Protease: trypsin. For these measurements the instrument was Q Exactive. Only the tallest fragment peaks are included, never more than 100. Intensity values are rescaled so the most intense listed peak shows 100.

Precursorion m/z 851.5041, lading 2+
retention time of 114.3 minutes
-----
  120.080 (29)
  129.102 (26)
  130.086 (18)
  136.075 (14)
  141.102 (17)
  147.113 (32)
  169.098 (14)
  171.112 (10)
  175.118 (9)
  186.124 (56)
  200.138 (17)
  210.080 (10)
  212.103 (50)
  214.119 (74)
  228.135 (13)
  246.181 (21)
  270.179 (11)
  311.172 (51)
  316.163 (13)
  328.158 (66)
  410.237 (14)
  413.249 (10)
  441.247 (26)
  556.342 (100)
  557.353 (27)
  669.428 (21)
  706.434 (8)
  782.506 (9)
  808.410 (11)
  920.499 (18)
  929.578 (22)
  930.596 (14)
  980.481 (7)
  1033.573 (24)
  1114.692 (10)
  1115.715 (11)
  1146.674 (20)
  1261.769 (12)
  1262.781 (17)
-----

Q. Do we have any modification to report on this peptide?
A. Yes, this peptide carries carbamidomethylation on K6.

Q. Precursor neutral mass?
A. M = (m/z − 1.00728) × 2 = 1700.994 Da.

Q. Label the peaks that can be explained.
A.
147.11  y1
246.18  y2
556.34  y5
669.43  y6
782.51  y7
929.58  y8
1114.69  y9
1261.77  y10
214.12  b2
328.16  b3
441.25  b4
920.50  b7
1033.57  b8
1146.67  b9
129.10  y1-H2O
130.09  y1-NH3
186.12  a2
413.25  a4
200.14  NI-CO internal
212.10  PN internal
228.14  NI internal
311.17  PNV internal
410.24  PNVV internal
120.08  immonium F
1262.78  y10 13C

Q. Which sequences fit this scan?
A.
1) NVNIFK[Carbamidomethyl]FIIPNVVK (90%)

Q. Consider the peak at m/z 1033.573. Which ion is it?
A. m/z 1033.573 corresponds to b8, i.e. the first 8 residues (NVNIFKFI), charge 1+.

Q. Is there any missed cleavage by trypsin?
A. None were missed.

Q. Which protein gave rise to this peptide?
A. L-lactate dehydrogenase A chain (Ldha, P04642), residues 113 to 126 (not unique: other genes encoding it, 4).